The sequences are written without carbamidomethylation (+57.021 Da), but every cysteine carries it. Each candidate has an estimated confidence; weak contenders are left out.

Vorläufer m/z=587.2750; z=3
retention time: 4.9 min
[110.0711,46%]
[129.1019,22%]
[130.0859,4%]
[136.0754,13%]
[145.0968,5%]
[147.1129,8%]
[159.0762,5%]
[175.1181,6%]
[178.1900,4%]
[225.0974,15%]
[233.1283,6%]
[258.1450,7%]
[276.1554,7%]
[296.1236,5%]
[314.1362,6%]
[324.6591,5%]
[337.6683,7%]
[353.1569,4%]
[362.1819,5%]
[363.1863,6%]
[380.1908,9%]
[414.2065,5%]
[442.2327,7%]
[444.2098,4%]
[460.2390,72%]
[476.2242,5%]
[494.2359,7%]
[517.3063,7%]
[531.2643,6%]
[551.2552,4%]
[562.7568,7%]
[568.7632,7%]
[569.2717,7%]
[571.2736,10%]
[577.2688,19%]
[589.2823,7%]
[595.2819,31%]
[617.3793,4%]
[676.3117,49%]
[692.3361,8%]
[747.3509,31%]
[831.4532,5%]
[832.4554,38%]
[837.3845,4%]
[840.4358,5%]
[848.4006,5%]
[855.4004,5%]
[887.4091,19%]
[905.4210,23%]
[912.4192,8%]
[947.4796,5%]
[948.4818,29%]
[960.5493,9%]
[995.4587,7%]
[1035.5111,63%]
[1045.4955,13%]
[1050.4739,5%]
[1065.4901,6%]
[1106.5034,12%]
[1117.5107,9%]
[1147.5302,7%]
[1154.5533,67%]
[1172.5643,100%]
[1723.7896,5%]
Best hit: ELHNTPYGTASEPSEK (prob. 0.99)
Elemental formula: C75H114N20O29
Theoretical neutral mass: 1758.8061 Da
Precursor mass error: -1.6 ppm
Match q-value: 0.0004
Measured neutral mass: 1758.803 Da
Matched peaks: 110.0711 imm. H, 129.1019 y1-H2O, 130.0859 y1-NH3, 136.0754 imm. Y, 147.1129 y1, 159.0762 int GT, 258.1450 y2-H2O, 276.1554 y2, 296.1236 int SEP-H2O, 314.1362 int SEP, 337.6683 b6-H2O 2+, 353.1569 int HNT, 362.1819 b3-H2O, 363.1863 y3, 380.1908 b3, 442.2327 y4-H2O, 444.2098 y9-H2O 2+, 460.2390 y4, 476.2242 b4-H2O, 494.2359 b4, 571.2736 y5-H2O, 577.2688 b5-H2O, 589.2823 y5, 595.2819 b5, 676.3117 y6, 692.3361 b6, 747.3509 y7, 837.3845 b7-H2O, 848.4006 y8, 855.4004 b7, 887.4091 y9-H2O, 905.4210 y9, 912.4192 b8, 995.4587 b9-H2O, 1050.4739 y10-H2O, 1147.5302 y11-H2O

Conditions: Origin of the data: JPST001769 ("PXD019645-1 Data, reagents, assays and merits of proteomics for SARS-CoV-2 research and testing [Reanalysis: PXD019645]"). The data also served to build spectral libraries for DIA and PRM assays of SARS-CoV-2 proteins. The sample was digested using trypsin. Analysis was carried out on Orbitrap Fusion Lumos.